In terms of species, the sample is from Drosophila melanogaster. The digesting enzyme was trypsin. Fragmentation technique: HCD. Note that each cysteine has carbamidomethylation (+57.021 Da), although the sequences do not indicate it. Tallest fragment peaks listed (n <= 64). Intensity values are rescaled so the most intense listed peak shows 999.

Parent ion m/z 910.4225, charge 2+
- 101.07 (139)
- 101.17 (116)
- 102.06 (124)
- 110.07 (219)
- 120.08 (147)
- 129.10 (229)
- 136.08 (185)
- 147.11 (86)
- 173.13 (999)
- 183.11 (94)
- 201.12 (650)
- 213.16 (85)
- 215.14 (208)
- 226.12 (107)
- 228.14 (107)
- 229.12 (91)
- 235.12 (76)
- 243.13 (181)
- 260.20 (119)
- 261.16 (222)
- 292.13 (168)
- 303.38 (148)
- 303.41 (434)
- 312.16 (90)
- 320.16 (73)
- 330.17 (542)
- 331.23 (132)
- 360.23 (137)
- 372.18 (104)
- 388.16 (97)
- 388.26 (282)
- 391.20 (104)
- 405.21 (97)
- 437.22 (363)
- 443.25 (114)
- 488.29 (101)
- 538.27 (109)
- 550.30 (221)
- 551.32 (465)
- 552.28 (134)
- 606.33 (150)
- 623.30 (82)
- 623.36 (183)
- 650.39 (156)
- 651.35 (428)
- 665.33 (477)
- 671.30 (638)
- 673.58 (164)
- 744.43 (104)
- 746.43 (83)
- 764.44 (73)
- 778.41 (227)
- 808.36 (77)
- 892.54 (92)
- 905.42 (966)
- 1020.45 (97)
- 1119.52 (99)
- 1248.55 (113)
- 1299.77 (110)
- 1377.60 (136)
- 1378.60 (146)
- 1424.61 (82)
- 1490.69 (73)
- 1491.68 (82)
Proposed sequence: TVELEEVDPHPQYTY (99%)
Elemental formula: C82H118N18O29; Precursor error: -0.4 ppm; Share of listed intensity explained: 45%; Protein: Ccp84Ae (Ccp84Ae, O97062); Protein positions: 39-53; Precursor neutral mass: 1818.830 Da
Peak annotations:
101.07,immonium Q
102.06,immonium E
110.07,immonium H
136.08,immonium Y
173.13,a2
183.11,b2-H2O
201.12,b2
312.16,b3-H2O
330.17,b3
372.18,internal-ELE
443.25,b4
623.30,internal-PHPQY
671.30,y5
808.36,y6
905.42,y7
1020.45,y8
1119.52,y9
1248.55,y10
1377.60,y11
1378.60,y11 13C
1490.69,y12
1491.68,y12 13C